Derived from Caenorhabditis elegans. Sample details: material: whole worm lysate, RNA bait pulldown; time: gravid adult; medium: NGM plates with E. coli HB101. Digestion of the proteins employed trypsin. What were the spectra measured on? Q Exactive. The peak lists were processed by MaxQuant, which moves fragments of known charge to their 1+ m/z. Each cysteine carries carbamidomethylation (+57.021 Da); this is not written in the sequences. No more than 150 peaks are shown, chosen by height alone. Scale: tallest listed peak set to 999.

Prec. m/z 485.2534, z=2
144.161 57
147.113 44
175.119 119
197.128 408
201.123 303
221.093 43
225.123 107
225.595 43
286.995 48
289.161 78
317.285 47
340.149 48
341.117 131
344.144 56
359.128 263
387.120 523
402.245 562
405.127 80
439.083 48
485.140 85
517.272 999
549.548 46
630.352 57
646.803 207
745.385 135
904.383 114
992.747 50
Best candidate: (pyro)-QIDLDINR
Chance of being right: 0.99
Other possibilities: none close
PTMs: cyclisation to pyroglutamate on the N-terminus | Theoretical neutral mass: 968.4927 Da | Error: -0.5 ppm | Share of listed intensity explained: 55% | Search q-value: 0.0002 | From protein: Rab-GAP TBC domain-containing protein (tbc-17, Q9U2D8) | Organism: Caenorhabditis elegans | Measured neutral mass: 968.492 Da
What each peak is: 175.119 -> y1, 197.128 -> a2, 225.123 -> b2, 289.161 -> y2, 340.149 -> b3, 344.144 -> internal-DLD, 402.245 -> y3, 517.272 -> y4, 630.352 -> y5, 745.385 -> y6